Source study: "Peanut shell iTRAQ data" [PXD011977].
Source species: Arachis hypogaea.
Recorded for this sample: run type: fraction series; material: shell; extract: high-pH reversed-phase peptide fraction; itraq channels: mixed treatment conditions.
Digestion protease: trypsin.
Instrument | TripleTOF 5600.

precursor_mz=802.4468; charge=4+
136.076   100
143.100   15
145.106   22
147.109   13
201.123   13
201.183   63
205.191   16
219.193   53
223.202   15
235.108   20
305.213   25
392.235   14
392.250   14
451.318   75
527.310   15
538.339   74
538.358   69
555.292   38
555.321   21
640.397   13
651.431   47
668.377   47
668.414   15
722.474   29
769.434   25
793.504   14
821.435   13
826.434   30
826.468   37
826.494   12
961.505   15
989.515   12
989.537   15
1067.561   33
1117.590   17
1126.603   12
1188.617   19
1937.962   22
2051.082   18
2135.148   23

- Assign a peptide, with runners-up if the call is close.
  #1 [+304.2054]-SYITGYQASK[+304.2054]DDLTVYAALSK[+304.2054] [0.99]

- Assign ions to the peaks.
  - 136.08: immonium Y
- 201.12: internal-TV
- 235.11: internal-YA
- 305.21: cleaved tag
- 392.25: b1
- 451.32: y1
- 527.31: a2
- 538.36: y2
- 640.40: a3
- 651.43: y3
- 722.47: y4
- 769.43: b4
- 793.50: y5
- 826.47: b5
- 989.52: b6
- 1067.56: b14-H2O^2+
- 1117.59: b7
- 1188.62: b8
- 2051.08: b13
- 2135.15: b14-NH3

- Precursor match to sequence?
  Expected m/z 802.4482; deviation -1.8 ppm.

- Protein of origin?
  OCEL domain-containing protein (Ahy_A09g046317, A0A445BPG3), residues 1972 to 1992 (not unique: other genes encoding it, 2).